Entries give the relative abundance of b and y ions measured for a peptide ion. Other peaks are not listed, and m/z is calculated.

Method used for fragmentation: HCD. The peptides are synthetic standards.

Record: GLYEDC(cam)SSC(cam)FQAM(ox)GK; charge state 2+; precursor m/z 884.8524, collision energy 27
147.11|6 y1; 171.11|17 b2; 204.13|61 y2
334.18|61 b3; 351.17|50 y3; 422.21|91 y4
463.22|20 b4; 550.27|44 y5; 578.25|19 b5
596.23|7 y10²⁺; 653.75|9 y11²⁺; 697.33|39 y6
718.27|10 y12²⁺; 738.28|13 b6; 799.80|54 y13²⁺
825.31|9 b7; 856.34|2 y14²⁺; 857.36|44 y7
912.34|6 b8; 944.40|67 y8; 1031.43|81 y9
1072.37|4 b9; 1191.46|60 y10; 1219.44|4 b10
1306.49|100 y11; 1347.50|5 b11; 1418.54|9 b12
1435.53|49 y12; 1565.57|6 b13; 1598.59|8 y13

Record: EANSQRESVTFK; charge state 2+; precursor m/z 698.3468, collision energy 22
147.11|62 y1; 294.18|83 y2; 395.23|79 y3
551.76|34 b10²⁺; 581.33|17 y5; 598.31|39 y10²⁺
625.29|14 b11²⁺; 633.83|100 y11²⁺; 815.36|48 b7
1001.46|67 b9; 1102.51|98 b10; 1249.58|91 b11

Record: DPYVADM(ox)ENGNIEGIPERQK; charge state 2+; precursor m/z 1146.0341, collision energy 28
376.15|20 b3; 475.22|15 b4; 546.26|6 b5
657.37|86 y5; 661.28|8 b6; 815.90|14 y14²⁺
827.47|23 y7; 873.41|6 y15²⁺; 956.52|5 y8
958.46|6 y17²⁺; 1039.99|18 y18²⁺; 1088.52|100 y19²⁺
1222.47|4 b11; 1240.66|4 y11

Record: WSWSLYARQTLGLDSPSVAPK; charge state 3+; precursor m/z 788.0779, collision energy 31
147.11|23 y1; 244.17|100 y2; 274.12|23 b2
315.20|30 y3; 343.20|4 y7²⁺; 414.27|4 y4
598.36|15 y6; 640.31|2 b10²⁺; 685.39|27 y7
734.91|6 y14²⁺; 770.43|12 y15²⁺; 800.41|16 y8
851.96|25 y16²⁺; 908.50|14 y17²⁺; 913.50|3 y9
952.02|32 y18²⁺; 970.52|25 y10; 1045.06|17 y19²⁺
1050.52|3 b8; 1083.60|5 y11; 1088.57|19 y20²⁺
1108.56|3 b20²⁺

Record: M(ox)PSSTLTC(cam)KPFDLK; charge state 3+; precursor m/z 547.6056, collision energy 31
147.11|38 y1; 245.10|16 b2; 260.20|100 y2
310.18|6 y5²⁺; 332.13|4 b3; 374.22|3 y6²⁺
375.22|4 y3; 419.16|2 b4; 454.24|9 y7²⁺
504.76|21 y8²⁺; 522.29|3 y4; 561.30|12 y9²⁺
611.83|10 y10²⁺; 619.34|54 y5; 633.29|5 b6
655.34|11 y11²⁺; 691.31|11 b12²⁺; 698.86|26 y12²⁺
734.34|4 b7; 747.39|32 y13²⁺; 907.47|8 y7
1008.52|10 y8; 1121.60|2 y9; 1309.68|1 y11

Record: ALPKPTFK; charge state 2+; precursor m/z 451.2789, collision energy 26
147.11|3 y1; 185.13|17 b2; 282.18|1 b3
294.18|1 y2; 310.69|1 y5²⁺; 359.22|100 y6²⁺
395.23|1 y3; 415.76|5 y7²⁺; 492.28|26 y4
608.38|1 b6; 620.38|4 y5; 717.43|60 y6
755.45|1 b7; 830.51|1 y7

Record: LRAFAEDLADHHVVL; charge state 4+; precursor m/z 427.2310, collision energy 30
132.10|66 y1; 231.17|19 y2; 244.65|4 b4²⁺
270.19|22 b2; 341.23|40 b3; 452.26|6 y8²⁺
467.30|6 y4; 488.30|100 b4; 509.77|7 y9²⁺
559.34|60 b5; 574.29|13 y10²⁺; 604.36|6 y5
609.81|5 y11²⁺; 620.31|17 b11²⁺; 688.38|7 b6
688.84|28 b12²⁺; 719.38|8 y6; 803.40|18 b7
1102.55|9 b10; 1239.61|13 b11

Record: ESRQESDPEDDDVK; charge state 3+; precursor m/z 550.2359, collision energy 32
147.11|22 y1; 217.08|6 b2; 246.18|50 y2
361.21|7 y3; 409.18|88 y7²⁺; 476.24|14 y4
501.24|6 b4; 591.26|48 y5; 630.28|10 b5
717.32|13 b6; 720.30|28 y6; 760.33|6 y13²⁺
817.36|74 y7; 832.34|100 b7; 932.38|4 y8

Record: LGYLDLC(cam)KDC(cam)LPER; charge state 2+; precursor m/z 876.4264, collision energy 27
175.12|30 y1; 304.16|3 y2; 334.18|68 b3
401.21|87 y3; 447.26|10 b4; 514.30|17 y4
539.24|7 y8²⁺; 562.29|53 b5; 595.79|15 y9²⁺
653.30|48 y10²⁺; 674.33|71 y5; 675.37|23 b6
709.84|72 y11²⁺; 789.36|65 y6; 789.37|65 b13²⁺
791.37|66 y12²⁺; 819.88|62 y13²⁺; 835.40|14 b7
917.45|55 y7; 963.50|14 b8; 1077.48|100 y8
1078.52|65 b9; 1190.57|62 y9; 1238.55|12 b10
1305.59|61 y10; 1351.64|25 b11; 1418.68|10 y11
1577.73|3 b13

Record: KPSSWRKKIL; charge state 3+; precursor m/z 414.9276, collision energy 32
132.10|19 y1; 157.10|17 b3²⁺; 226.15|4 b2
245.19|11 y2; 371.70|2 b6²⁺; 373.28|4 y3
422.28|1 y6²⁺; 435.75|36 b7²⁺; 465.80|8 y7²⁺
499.80|6 b8²⁺; 501.38|2 y4; 509.31|23 y8²⁺
556.34|4 b9²⁺; 557.84|100 y9²⁺; 586.30|1 b5
657.48|4 y5; 742.40|12 b6; 843.56|7 y6
870.49|37 b7; 930.59|28 y7; 998.59|2 b8
1017.62|47 y8

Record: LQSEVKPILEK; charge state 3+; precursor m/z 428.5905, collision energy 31
147.11|48 y1; 242.15|32 b2; 276.16|16 y2
300.19|12 y5²⁺; 329.18|5 b3; 364.24|5 y6²⁺
389.24|17 y3; 413.77|17 y7²⁺; 458.22|4 b4
478.29|4 y8²⁺; 502.32|7 y4; 521.81|100 y9²⁺
585.84|28 y10²⁺; 599.38|76 y5; 727.47|20 y6
826.54|13 y7; 955.58|7 y8